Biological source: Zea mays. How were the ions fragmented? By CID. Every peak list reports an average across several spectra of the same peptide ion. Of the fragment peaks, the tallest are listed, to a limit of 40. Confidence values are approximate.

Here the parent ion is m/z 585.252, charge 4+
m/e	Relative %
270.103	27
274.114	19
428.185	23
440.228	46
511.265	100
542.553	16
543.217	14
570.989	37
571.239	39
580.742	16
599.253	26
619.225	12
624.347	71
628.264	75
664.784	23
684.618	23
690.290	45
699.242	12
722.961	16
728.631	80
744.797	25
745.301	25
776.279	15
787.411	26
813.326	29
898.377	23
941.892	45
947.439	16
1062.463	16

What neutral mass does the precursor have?
It comes to 2336.979 Da, via (m/z − 1.00728) × 4.

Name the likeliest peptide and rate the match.
* GPDWSGLHC[Carbamidomethyl]HEDC[Carbamidomethyl]YLAHQR 99%

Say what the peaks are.
y4 511.265, y17^3 728.631, y15^3 628.264, y5 624.347, y3 440.228, y15^2 941.892, y16^3 690.290, y18^4 iso1 571.239, y18^4 570.989, y12^2 813.326, b3 270.103, y6 787.411, y14^3 599.253, y11^2 iso1 745.301, y11^2 744.797, y14^2 898.377, y10^2 664.784, WS internal 274.114, y12^3 542.553, y7 947.439, y8 1062.463, parent-H2O^4 580.742, b13^2 776.279, b5 543.217